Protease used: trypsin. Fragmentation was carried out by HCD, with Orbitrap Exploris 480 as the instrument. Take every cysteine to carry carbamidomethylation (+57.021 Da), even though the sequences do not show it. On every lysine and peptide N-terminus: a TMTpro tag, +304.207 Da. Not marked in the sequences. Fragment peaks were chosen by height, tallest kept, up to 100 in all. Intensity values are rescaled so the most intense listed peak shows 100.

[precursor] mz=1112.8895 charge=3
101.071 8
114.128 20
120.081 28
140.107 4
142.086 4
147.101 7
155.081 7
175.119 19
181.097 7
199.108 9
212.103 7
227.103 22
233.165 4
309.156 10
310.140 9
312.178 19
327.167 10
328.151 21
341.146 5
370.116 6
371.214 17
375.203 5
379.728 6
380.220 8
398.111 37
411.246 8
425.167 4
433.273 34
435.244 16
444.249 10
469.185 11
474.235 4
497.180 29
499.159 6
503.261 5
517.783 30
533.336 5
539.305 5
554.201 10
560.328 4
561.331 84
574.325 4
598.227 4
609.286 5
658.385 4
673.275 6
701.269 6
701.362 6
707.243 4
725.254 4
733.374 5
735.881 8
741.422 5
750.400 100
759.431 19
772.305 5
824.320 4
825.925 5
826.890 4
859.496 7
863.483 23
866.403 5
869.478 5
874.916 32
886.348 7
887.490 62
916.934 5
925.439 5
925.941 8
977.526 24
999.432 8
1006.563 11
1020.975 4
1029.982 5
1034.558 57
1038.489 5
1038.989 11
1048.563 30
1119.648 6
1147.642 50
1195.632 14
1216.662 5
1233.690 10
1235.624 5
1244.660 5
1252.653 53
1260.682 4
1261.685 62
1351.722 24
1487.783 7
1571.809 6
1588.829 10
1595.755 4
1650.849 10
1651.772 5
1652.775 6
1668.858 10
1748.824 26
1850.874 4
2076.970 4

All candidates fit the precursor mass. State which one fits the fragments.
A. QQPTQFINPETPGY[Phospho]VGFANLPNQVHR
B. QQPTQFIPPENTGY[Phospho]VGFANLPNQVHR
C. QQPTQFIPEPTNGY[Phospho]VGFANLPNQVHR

A, namely QQPTQFINPETPGY[Phospho]VGFANLPNQVHR. Matching b and y ions: 26 for A, 19 for B and 20 for C.

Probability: 99%
Ions assigned:
- y1, 175.12
- y2, 312.18
- y3, 411.25
- y4, 539.31
- y6, 750.40
- y7, 863.48
- y8, 977.53
- y9, 1048.56
- y10, 1195.63
- y11, 1252.65
- y12, 1351.72
- y14, 1651.77
- y15, 1748.82
- y15++, 874.92
- y16++, 925.44
- y18++, 1038.49
- b1, 433.27
- b2, 561.33
- b3, 658.39
- b4, 759.43
- b5, 887.49
- b6, 1034.56
- b7, 1147.64
- b8, 1261.69
- b10, 1487.78
- b11, 1588.83
- y6-NH3, 733.37
- y11-NH3, 1235.62
- y15-NH3++, 866.40
- y16-NH3++, 916.93
- y18-NH3++, 1029.98
- b4-H2O, 741.42
- b5-H2O, 869.48
- b8-NH3, 1244.66
- b11-NH3, 1571.81
- b12-NH3, 1668.86
- a2, 533.34
- a5, 859.50
- a6, 1006.56
- a7, 1119.65
- a8, 1233.69
- int(PG), 155.08
- int(PT-H2O), 181.10
- int(PT), 199.11
- int(NP), 212.10
- int(PE), 227.10
- int(QPT-H2O), 309.16
- int(PET-H2O), 310.14
- int(QPT), 327.17
- int(PET), 328.15
- int(NPE), 341.15
- int(FIN), 375.20
- int(PGY[Phospho]), 398.11
- int(PTQF), 474.24
- int(PGY[Phospho]V), 497.18
- int(TPGY[Phospho]), 499.16
- int(QFIN), 503.26
- int(PGY[Phospho]VG), 554.20
- int(PGY[Phospho]VGF), 701.27
- int(PTQFIN), 701.36
- int(PETPGY[Phospho]), 725.25
- imm Q, 101.07
- imm F, 120.08
- y16++ 13C, 925.94
- y18++ 13C, 1038.99
- y14 13C, 1652.78